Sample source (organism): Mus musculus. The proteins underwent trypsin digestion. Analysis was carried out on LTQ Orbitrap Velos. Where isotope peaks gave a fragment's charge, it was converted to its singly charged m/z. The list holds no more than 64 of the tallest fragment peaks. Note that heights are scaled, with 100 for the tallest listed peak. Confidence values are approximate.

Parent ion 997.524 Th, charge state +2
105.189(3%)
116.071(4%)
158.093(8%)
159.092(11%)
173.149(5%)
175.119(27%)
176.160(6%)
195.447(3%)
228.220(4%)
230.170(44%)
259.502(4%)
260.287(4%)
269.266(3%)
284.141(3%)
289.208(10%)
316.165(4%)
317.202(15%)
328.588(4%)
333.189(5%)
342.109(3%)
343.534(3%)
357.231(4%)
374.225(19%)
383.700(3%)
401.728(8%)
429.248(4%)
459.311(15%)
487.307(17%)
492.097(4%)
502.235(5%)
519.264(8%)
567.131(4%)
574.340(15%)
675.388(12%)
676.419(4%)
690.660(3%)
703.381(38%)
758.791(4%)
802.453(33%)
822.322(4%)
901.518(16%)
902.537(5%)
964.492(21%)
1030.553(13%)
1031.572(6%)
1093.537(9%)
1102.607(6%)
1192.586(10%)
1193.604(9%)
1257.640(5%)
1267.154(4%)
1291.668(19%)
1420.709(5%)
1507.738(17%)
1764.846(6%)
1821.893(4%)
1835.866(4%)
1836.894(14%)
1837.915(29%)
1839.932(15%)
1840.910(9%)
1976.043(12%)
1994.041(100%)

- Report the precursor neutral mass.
  1993.033 Da, where the mass equals 2 times (m/z − 1.00728).

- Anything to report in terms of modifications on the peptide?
  Yes - a TMT 6/10/11-plex tag on the N-terminus.

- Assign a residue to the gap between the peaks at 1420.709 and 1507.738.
  The two peaks differ by 87.029; this matches serine (S), residue mass 87.032.

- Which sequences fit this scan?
  (tmt)-SGLSEVVEASSLSWGTR
Probability: 99%
Close rivals: -

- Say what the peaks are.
  158.093 = y1-NH3, 159.092 = Imm-W, 175.119 = y1, 230.170 = intact tag, 289.208 = a1, 316.165 = y3-NH3, 317.202 = b1, 333.189 = y3, 374.225 = b2, 459.311 = a3, 487.307 = b3, 502.235 = y4-NH3, 519.264 = y4, 574.340 = b4, 675.388 = a5, 703.381 = b5, 802.453 = b6, 901.518 = b7, 964.492 = y9, 1030.553 = b8, 1093.537 = y10, 1192.586 = y11, 1257.640 = b11-H2O, 1291.668 = y12, 1420.709 = y13, 1507.738 = y14, 1994.041 = parent

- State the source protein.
  Vesicle transport protein SFT2B (Sft2d2, Q8VD57), residues 17 to 33.